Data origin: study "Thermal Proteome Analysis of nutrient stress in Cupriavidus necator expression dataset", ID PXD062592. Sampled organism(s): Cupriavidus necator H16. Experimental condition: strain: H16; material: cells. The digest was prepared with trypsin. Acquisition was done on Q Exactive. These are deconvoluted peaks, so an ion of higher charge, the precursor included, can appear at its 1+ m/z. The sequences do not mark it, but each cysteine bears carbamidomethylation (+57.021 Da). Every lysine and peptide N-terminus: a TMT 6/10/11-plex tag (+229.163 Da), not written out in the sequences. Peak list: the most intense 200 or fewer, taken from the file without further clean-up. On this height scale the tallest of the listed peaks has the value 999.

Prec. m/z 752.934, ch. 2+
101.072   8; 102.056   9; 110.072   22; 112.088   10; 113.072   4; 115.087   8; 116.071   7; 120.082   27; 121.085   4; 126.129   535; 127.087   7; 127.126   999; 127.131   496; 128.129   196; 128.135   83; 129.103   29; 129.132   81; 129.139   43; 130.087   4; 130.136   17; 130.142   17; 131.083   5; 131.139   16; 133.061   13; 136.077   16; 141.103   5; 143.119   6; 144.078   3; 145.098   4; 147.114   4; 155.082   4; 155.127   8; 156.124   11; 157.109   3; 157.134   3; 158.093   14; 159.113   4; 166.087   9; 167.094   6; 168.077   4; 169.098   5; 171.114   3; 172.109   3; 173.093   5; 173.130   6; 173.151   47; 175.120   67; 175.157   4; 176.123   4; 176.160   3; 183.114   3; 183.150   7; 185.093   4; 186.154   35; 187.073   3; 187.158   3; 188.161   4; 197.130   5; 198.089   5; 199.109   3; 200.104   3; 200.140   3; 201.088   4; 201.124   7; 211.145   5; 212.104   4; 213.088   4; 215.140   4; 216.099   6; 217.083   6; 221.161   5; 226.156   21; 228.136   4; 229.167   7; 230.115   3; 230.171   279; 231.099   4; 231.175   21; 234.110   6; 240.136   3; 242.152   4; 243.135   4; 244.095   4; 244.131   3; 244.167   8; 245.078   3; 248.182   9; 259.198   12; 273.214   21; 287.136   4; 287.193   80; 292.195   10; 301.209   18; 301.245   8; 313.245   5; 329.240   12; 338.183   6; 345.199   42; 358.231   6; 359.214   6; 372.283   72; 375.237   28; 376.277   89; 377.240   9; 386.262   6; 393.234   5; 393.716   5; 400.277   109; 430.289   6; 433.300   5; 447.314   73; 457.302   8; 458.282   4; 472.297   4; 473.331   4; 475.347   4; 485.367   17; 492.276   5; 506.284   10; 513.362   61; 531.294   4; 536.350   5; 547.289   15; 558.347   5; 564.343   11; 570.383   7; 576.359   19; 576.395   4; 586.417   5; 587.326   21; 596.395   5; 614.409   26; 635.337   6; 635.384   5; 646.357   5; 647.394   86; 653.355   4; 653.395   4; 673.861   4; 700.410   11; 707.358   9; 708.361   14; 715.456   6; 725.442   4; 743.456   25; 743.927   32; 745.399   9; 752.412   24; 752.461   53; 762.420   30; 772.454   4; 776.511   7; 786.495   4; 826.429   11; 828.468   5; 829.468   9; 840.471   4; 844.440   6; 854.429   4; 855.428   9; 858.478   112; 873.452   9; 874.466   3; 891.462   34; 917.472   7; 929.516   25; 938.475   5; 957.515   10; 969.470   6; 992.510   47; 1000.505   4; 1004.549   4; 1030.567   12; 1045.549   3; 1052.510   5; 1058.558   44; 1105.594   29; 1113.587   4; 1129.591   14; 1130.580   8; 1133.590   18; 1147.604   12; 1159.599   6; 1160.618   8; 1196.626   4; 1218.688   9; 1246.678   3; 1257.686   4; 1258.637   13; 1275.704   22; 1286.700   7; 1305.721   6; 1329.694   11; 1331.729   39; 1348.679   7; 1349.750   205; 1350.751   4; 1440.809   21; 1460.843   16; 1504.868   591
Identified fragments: 376.277 y1 +K; 447.314 y2 +A; 576.359 y3 +E; 647.394 y4 +A; 762.420 y5 +D; 891.462 y6 +E; 992.510 y7 +T; 1105.594 y8 +L; 1218.688 y9 +L; 287.193 b1 +G; 400.277 b2 +L; 513.362 b3 +L; 614.409 b4 +T; 743.456 b5 +E; 858.478 b6 +D; 929.516 b7 +A; 1058.558 b8 +E; 1129.591 b9 +A; 430.289 y2-NH3; 558.347 y3-H2O; 745.399 y5-NH3; 873.452 y6-H2O; 596.395 b4-H2O; 725.442 b5-H2O; 840.471 b6-H2O; 259.198 a1; 372.283 a2; 485.367 a3; 586.417 a4; 715.456 a5; 1030.567 a8; 743.927 parent-H2O++; 1504.868 parent; 102.056 immonium E; 230.171 tag ion; 126.129 reporter; 127.126 reporter; 127.131 reporter; 128.129 reporter; 128.135 reporter; 129.132 reporter; 129.139 reporter; 130.136 reporter; 130.142 reporter; 131.139 reporter; 231.175 tag ion M+1
Sequences that fit:
  GLLTEDAEAK (0.99)
Calculated monoisotopic mass: 1503.8550 Da | Matched intensity: 74% | Backbone bonds with an ion: 9 of 9 | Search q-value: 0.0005 | From protein: Glutamine--fructose-6-phosphate aminotransferase [isomerizing] (glmS, Q0KF06) | Organism: Cupriavidus necator | Neutral mass: 1503.853 Da